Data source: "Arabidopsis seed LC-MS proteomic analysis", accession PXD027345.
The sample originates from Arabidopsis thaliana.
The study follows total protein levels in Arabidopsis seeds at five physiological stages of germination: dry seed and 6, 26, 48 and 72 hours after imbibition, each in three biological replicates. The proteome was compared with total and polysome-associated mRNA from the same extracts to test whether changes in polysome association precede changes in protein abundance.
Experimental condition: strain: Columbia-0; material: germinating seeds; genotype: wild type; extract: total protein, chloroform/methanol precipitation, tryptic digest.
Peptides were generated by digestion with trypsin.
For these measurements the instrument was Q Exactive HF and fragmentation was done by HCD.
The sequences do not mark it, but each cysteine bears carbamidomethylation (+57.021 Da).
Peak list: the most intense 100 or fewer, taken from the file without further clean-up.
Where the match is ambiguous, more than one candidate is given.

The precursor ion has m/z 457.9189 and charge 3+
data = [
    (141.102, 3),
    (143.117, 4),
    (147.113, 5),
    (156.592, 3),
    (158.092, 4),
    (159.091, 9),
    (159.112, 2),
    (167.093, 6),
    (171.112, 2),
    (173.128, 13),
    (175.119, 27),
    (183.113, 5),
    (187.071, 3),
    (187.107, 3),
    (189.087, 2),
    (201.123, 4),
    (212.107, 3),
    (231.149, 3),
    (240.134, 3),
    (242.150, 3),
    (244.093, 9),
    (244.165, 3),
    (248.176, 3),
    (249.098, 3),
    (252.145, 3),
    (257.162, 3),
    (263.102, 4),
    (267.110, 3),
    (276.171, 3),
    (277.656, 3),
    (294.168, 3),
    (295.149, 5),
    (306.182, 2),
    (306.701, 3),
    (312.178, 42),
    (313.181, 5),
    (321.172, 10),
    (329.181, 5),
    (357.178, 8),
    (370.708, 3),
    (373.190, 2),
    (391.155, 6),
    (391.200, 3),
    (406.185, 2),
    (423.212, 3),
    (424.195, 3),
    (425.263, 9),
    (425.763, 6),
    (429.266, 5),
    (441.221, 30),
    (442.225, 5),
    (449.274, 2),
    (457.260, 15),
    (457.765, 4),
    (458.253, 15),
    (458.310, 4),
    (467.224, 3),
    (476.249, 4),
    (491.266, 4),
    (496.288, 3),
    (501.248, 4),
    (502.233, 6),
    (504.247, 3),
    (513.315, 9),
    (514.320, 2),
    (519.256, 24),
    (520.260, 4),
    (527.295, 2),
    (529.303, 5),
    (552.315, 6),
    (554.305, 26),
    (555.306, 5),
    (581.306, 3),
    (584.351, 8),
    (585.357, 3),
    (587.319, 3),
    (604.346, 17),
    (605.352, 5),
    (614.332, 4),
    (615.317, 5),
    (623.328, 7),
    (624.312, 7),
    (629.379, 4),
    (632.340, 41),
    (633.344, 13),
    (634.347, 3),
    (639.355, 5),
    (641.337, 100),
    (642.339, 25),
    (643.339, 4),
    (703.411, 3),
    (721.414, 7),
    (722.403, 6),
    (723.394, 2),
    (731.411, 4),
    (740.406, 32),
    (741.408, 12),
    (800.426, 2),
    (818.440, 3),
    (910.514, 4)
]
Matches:
- KFDAGIVSLEHR, high
Modified residues: none
Calculated monoisotopic mass: 1370.7306 Da
Mass error: +3.1 ppm
Bond coverage: 10 of 11
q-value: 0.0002
Residues whose order the peaks leave open: K1-F2
Annotated peaks: 175.119: y1 +R, 312.178: y2 +H, 156.592: y2++, 441.221: y3 +E, 554.305: y4 +L, 277.656: y4++, 641.337: y5 +S, 321.172: y5++, 740.406: y6 +V, 370.708: y6++, 910.514: y8 +GI, 276.171: b2 +KF, 391.200: b3 +D, 519.256: b5 +AG, 632.340: b6 +I, 731.411: b7 +V, 818.440: b8 +S, 158.092: y1-NH3, 294.168: y2-H2O, 295.149: y2-NH3, 423.212: y3-H2O, 424.195: y3-NH3, 212.107: y3-H2O++, 623.328: y5-H2O, 624.312: y5-NH3, 373.190: b3-H2O, 501.248: b5-H2O, 502.233: b5-NH3, 614.332: b6-H2O, 615.317: b6-NH3, 800.426: b8-H2O, 248.176: a2, 604.346: a6, 703.411: a7, 143.117: int GI-CO, 159.112: int VS-CO, 171.112: int GI, 173.128: int SL-CO, 183.113: int SL-H2O, 187.071: int DA, 187.107: int VS, 201.123: int SL, 242.150: int AGI, 244.093: int DAG, 249.098: int EH-H2O, 263.102: int FD, 267.110: int EH, 357.178: int DAGI, 467.224: int SLEH, 313.181: y2 13C, 442.225: y3 13C, 520.260: b5 13C, 555.306: y4 13C, 605.352: a6 13C, 633.344: b6 13C, 634.347: b6 13C2, 642.339: y5 13C, 643.339: y5 13C2, 741.408: y6 13C